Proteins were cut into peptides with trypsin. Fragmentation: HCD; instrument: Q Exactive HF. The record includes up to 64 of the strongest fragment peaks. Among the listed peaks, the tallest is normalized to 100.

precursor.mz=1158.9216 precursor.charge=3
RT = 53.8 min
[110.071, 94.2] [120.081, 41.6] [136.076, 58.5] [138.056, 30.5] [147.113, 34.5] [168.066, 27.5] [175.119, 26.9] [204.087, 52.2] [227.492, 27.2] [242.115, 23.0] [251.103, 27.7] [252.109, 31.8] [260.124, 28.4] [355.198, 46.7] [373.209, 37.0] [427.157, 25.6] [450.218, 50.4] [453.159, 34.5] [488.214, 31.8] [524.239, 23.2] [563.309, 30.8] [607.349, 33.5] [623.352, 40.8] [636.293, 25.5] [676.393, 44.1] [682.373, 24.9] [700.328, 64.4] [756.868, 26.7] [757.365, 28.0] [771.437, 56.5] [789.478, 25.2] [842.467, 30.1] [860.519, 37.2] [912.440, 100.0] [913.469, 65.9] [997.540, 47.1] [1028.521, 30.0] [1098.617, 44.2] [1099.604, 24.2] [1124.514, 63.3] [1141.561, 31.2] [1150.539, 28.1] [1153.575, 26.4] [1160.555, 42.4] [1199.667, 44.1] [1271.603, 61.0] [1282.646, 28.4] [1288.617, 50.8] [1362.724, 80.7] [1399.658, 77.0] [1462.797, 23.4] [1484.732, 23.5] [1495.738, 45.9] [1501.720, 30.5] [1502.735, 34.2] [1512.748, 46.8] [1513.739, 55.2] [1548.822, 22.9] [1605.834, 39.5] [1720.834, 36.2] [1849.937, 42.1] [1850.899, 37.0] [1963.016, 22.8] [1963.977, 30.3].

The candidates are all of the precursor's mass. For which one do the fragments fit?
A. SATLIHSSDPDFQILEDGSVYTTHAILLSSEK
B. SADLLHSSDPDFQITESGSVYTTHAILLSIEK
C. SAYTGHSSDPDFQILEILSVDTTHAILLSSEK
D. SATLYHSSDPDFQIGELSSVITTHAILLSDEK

A, namely SATLIHSSDPDFQILEDGSVYTTHAILLSSEK.

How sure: 0.99
Fragment annotation:
immonium H 110.071
immonium F 120.081
immonium Y 136.076
y1 147.113
b3-H2O 242.115
b3 260.124
b4-H2O 355.198
b4 373.209
internal-HSSD 427.157
y4 450.218
internal-PDFQ 488.214
y5 563.309
b6 623.352
b12^2 636.293
y6 676.393
b13^2 700.328
b14^2 756.868
b14^2 isotope 757.365
y7 789.478
y8 860.519
b9 912.440
y10 1098.617
b11 1124.514
y11 1199.667
b12 1271.603
y12 1362.724
b13 1399.658
a14 1484.732
b14 1512.748
b14 isotope 1513.739
y14 1548.822
y15 1605.834
y17 1849.937
y18 1963.016